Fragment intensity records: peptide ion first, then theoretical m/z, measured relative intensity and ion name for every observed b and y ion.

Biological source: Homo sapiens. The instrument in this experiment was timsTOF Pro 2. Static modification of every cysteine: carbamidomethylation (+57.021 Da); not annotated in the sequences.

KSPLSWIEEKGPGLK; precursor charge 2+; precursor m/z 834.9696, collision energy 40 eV
313.187 927 b3+
414.271 909 y4+
426.271 738 b4+
471.293 900 y5+
513.303 801 b5+
599.388 756 y6+
699.382 999 b6+
728.430 810 y7+
812.466 576 b7+
857.473 738 y8+
941.509 756 b8+
970.557 423 y9+
1156.636 972 y10+
1198.647 819 b10+
1243.668 774 y11+
1352.721 495 b12+
1453.805 117 y13+

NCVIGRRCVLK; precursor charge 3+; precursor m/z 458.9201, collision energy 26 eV
501.305 566 y8++
550.840 679 y9++
614.824 999 b10++
630.855 773 y10++
675.397 380 y5+
831.498 373 y6+

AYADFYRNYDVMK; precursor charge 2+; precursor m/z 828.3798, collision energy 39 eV
278.153 830 y2+
306.145 820 b3+
377.222 999 y3+
492.249 714 y4+
568.240 535 b5+
655.312 705 y5+
731.304 812 b6+
887.405 455 b7+
1088.519 482 y8+
1235.588 384 y9+
1279.538 972 b10+
1378.606 910 b11+
1421.652 205 y11+

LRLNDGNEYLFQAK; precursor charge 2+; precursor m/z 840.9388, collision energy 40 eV
346.208 509 y3+
383.277 589 b3+
493.277 423 y4+
612.346 847 b5+
769.424 437 y6+
783.411 397 b7+
898.467 278 y7+
912.453 675 b8+
1069.531 999 y9+
1075.517 337 b9+
1184.558 218 y10+
1188.601 542 b10+
1335.669 490 b11+
1411.685 93 y12+
1463.728 245 b12+
1534.765 232 b13+

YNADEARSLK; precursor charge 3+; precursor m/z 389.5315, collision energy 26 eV
260.197 301 y2+
287.687 304 y5++
347.229 257 y3+
352.208 350 y6++
409.722 311 y7++
445.241 397 y8++
502.262 377 y9++
503.330 230 y4+
574.367 680 y5+
703.410 999 y6+
818.437 321 y7+
889.474 436 y8+

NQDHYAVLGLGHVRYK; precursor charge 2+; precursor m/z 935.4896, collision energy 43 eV
358.136 999 b3+
495.195 394 b4+
565.346 360 y4+
702.405 421 y5+
729.295 408 b6+
759.426 462 y6+
828.363 374 b7+
872.510 156 y7+
929.532 482 y8+
941.448 224 b8+
1042.616 517 y9+
1141.684 394 y10+
1212.721 489 y11+
1305.633 639 b12+
1375.784 163 y12+
1404.702 306 b13+

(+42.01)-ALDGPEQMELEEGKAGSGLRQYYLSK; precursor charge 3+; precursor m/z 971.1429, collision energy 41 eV
342.166 636 b3+
399.187 398 b4+
607.830 999 y10++
673.356 566 y5+
753.341 461 b7+
828.939 678 y15++
884.382 356 b8+
950.002 601 y17++
957.515 776 y7+
1257.121 573 y22++
1339.642 678 b24++
1343.145 880 y24++

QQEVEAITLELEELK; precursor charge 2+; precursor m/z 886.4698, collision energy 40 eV
257.124 559 b2+
260.197 786 y2+
386.167 639 b3+
389.239 999 y3+
485.235 799 b4+
518.282 606 y4+
614.278 979 b5+
631.366 759 y5+
685.315 460 b6+
760.409 593 y6+
798.399 779 b7+
873.493 360 y7+
899.447 460 b8+
974.540 659 y8+
1012.531 573 b9+
1087.625 466 y9+
1158.662 633 y10+
1287.704 380 y11+
1383.700 460 b12+
1386.773 360 y12+
1515.815 599 y13+

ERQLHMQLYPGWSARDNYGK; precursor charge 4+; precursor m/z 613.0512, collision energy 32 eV
286.151 432 b2+
332.680 421 b5++
398.200 318 b6++
462.229 999 b7++
481.241 432 y4+
518.771 359 b8++
527.294 234 b4+
577.273 362 y10++
596.267 300 y5+
600.303 640 b9++
625.799 413 y11++
664.353 648 b5+
677.340 391 b11++
707.331 516 y12++
763.873 37 y13++
770.380 220 b12++
795.393 329 b6+
823.406 337 y7+
827.902 457 y14++
893.422 311 y15++
910.438 102 y8+
923.452 201 b7+
1036.536 271 b8+
1042.000 304 b17++
1153.538 205 y10+
1160.574 293 y19++
1250.591 37 y11+

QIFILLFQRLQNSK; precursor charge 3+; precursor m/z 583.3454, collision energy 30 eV
242.150 220 b2+
348.188 203 y3+
373.219 155 y6++
389.218 302 b3+
437.249 292 y7++
476.246 193 y4+
510.783 427 y8++
567.325 500 y9++
615.386 159 b5+
623.867 999 y10++
680.409 421 y11++
745.432 62 y6+
753.943 636 y12++
801.462 210 b13++
810.485 228 y13++
873.490 195 y7+
875.539 143 b7+
1020.559 89 y8+
1133.643 119 y9+
1246.727 107 y10+

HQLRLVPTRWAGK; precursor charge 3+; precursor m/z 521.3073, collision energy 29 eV
266.125 277 b2+
268.159 366 b4++
324.701 247 b5++
374.235 739 b6++
408.230 275 y7++
535.310 188 b4+
551.336 272 b9++
592.357 193 y10++
617.352 150 y5+
644.375 275 b10++
648.394 325 b5+
648.899 323 y11++
679.894 198 b11++
708.405 219 b12++
712.928 999 y12++
718.399 356 y6+
747.462 399 b6+
815.452 709 y7+
914.521 119 y8+
1027.605 302 y9+

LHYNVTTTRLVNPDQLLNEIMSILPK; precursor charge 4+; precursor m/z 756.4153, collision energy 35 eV
244.166 442 y2+
357.250 256 y3+
414.214 397 b3+
415.214 622 b7++
528.257 432 b4+
557.366 296 y5+
649.864 633 b11++
688.406 381 y6+
706.886 999 b12++
728.373 457 b6+
757.418 517 y13++
801.490 402 y7+
812.926 65 b14++
862.966 698 y15++
876.955 578 b15++
912.500 236 y16++
930.533 999 y8+
933.497 653 b16++
990.039 311 b17++
1044.576 311 y9+
1047.061 653 b18++
1047.093 427 y18++
1097.617 367 y19++
1111.582 587 b19++
1157.660 507 y10+
1298.722 477 b11+
1412.765 130 b12+

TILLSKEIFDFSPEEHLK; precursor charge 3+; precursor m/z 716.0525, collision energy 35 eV
215.139 631 b2+
376.701 940 y6++
441.307 545 b4+
493.751 552 y8++
580.832 868 b10++
624.798 480 y10++
655.341 624 y5+
745.862 874 y12++
752.394 999 y6+
785.477 434 b7+
809.909 703 y13++
839.426 683 y7+
853.425 506 y14++
898.561 440 b8+
909.967 730 y15++
966.509 789 y16++
986.494 158 y8+
1023.051 427 y17++
1045.629 394 b9+
1101.521 131 y9+
1160.656 322 b10+
1248.589 447 y10+
1394.757 355 b12+